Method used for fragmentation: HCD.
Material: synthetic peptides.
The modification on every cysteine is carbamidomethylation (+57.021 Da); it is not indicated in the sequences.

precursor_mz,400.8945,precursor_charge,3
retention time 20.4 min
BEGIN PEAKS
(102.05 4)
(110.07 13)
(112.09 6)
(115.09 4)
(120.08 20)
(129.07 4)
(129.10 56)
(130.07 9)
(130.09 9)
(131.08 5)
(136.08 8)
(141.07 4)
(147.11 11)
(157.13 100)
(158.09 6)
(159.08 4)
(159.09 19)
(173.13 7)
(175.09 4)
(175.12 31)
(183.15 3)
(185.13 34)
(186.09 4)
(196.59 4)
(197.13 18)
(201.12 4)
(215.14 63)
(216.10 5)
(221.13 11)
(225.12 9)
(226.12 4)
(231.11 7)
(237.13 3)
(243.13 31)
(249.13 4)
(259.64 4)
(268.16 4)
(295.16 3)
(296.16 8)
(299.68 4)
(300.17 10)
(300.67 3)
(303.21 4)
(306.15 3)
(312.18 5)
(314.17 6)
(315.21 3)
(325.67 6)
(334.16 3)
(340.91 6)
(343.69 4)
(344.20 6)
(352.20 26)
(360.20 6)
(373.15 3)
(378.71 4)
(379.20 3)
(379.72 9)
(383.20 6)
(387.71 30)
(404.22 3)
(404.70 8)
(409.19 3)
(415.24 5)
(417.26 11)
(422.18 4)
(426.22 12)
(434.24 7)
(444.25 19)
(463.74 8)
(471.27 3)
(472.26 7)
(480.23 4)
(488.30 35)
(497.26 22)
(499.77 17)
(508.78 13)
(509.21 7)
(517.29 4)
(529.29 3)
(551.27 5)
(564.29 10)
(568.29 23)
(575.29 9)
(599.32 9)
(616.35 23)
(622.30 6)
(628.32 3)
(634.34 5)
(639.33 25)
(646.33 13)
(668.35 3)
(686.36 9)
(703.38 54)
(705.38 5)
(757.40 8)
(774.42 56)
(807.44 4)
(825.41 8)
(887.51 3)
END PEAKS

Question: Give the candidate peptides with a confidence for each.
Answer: ALELASQANRK
Probability: 99%

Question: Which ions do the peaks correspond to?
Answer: 157.13 = a2, 215.14 = int LE-CO, 774.42 = y7, 129.10 = y1-H2O, 703.38 = y6, 488.30 = y4, 185.13 = b2, 243.13 = int LE, 387.71 = y7(2+), 352.20 = y6(2+), 616.35 = y5, 444.25 = y8(2+), 499.77 = y9-H2O(2+), 508.78 = y9(2+), 147.11 = y1, 417.26 = y3, 300.17 = y5-NH3(2+), 225.12 = int LE-H2O, 130.09 = y1-NH3, 686.36 = y6-NH3, 599.32 = y5-NH3, 757.40 = y7-NH3, 296.16 = b3-H2O, 112.09 = R-NH3 immonium, 158.09 = int AN-CO, 314.17 = b3, 131.08 = int AS-CO, 216.10 = int SQ, 303.21 = y2, 159.08 = int AS, 378.71 = y7-H2O(2+), 343.69 = y6-NH3(2+), 186.09 = int AN, 141.07 = int AS-H2O, 102.05 = E immonium, 471.27 = y4-NH3, 887.51 = y8, 379.20 = y7-NH3(2+)

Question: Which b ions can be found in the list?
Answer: b2 and b3.

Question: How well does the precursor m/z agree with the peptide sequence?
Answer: The error is -0.5 ppm relative to the theoretical m/z of 400.8947.

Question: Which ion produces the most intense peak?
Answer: The peak at m/z 157.13 is a2: the first 2 residues (AL), charge 1+, minus CO.